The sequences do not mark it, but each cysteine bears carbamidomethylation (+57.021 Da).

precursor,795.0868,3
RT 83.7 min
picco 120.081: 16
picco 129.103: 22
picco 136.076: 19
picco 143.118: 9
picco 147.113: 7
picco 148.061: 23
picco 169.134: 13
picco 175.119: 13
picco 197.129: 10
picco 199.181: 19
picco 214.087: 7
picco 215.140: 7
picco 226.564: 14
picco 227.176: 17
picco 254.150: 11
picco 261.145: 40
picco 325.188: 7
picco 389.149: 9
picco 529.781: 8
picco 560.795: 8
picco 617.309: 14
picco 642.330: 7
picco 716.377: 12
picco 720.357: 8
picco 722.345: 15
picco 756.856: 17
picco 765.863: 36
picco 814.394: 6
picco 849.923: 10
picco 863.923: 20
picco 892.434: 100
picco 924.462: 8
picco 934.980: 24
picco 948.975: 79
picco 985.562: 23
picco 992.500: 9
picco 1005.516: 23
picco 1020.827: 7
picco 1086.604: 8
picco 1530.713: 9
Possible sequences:
* TRLGLHEGAGQYCSPVGLIILE [almost certain]
Error: +0.8 ppm | Share of listed intensity explained: 66% | Backbone bonds with an ion: 11 of 21 | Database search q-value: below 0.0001 | Protein match: Iron-only hydrogenase system regulator (Ferpe_0286, H9UA84) | Peptide ends: one end was not made by the enzyme
Peaks accounted for: b17++ at 892.434, b18++ at 948.975, y2 at 261.145, b14++ at 765.863, y1 at 148.061, b19++ at 1005.516, b16++ at 863.923, Y immonium at 136.076, int. LI-CO at 199.181, b14-H2O++ at 756.856, int. LI at 227.176, b13++ at 722.345, int. PV-CO at 169.134, int. PVG at 254.150, int. PV at 197.129, b14 at 1530.713, b11++ at 560.795, b12++ at 642.330, b15++ at 814.394

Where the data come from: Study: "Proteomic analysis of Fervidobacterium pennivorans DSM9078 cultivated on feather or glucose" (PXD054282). This one is from Fervidobacterium pennivorans DSM 9078. The sample: strain: DSM 9078; genome: CP003260. The peptides result from digestion with trypsin. Acquisition was done on Orbitrap Exploris 480.